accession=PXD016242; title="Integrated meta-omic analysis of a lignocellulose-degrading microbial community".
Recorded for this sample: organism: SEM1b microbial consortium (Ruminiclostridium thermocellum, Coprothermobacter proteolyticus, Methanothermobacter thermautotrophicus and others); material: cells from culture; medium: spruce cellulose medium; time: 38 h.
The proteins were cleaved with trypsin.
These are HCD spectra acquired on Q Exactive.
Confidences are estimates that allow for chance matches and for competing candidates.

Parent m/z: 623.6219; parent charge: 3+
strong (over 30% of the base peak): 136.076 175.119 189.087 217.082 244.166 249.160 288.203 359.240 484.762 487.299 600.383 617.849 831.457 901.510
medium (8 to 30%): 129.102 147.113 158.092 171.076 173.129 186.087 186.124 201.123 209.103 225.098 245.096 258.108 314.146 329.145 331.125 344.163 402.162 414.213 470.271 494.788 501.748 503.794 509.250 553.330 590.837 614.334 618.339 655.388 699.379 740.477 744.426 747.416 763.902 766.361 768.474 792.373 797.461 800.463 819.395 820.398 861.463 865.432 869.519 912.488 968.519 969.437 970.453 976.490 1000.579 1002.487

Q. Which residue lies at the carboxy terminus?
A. R, arginine.

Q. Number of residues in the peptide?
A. Its length is 16 residues.

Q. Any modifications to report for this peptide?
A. Yes, it is modified: oxidation on M11.

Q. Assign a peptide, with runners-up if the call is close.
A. SENAQEAYDNM[+15.9949]IQAIR - 99%

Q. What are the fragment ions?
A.
| m/z | ion |
|---|---|
| 136.076 | imm(Y) |
| 158.092 | y1-17 |
| 175.119 | y1 |
| 186.087 | internal-NA |
| 189.087 | a2 |
| 217.082 | b2 |
| 258.108 | internal-QE |
| 288.203 | y2 |
| 314.146 | internal-NAQ |
| 329.145 | internal-AQE |
| 331.125 | b3 |
| 359.240 | y3 |
| 402.162 | b4 |
| 470.271 | y4-17 |
| 487.299 | y4 |
| 600.383 | y5 |
| 747.416 | y6 |
| 797.461 | y7-64 |
| 861.463 | y7 |
| 912.488 | y8-64 |
| 976.490 | y8 |

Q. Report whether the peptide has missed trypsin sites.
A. None were missed.